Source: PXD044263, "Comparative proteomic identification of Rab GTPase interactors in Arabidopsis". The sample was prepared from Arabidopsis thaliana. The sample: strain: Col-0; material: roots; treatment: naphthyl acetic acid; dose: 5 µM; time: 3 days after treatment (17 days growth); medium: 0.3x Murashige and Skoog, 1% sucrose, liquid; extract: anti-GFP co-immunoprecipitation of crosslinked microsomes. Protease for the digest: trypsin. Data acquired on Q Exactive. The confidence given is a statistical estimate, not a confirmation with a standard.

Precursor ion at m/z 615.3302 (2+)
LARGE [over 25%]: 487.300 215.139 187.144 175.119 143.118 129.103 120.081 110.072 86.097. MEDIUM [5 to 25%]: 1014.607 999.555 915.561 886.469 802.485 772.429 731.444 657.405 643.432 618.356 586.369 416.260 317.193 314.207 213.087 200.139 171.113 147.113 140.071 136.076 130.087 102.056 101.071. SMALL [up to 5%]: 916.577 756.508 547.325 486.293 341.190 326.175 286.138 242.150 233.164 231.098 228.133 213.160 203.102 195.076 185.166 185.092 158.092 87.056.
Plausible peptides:
- ETLNDAVAVAAR | 99%
Elemental formula: C51H88N16O19; Calculated monoisotopic mass: 1228.6412 Da; Precursor neutral mass: 1228.646 Da
Ion assignments:
86.097,imm L/I
87.056,imm N
102.056,a1
158.092,y1-NH3
175.119,y1
203.102,a2
213.087,b2-H2O
231.098,b2
242.150,internal AVA
286.138,internal DAV
317.193,y3
326.175,b3-H2O
416.260,y4
487.300,y5
586.369,y6
657.405,y7
772.429,y8
886.469,y9
999.555,y10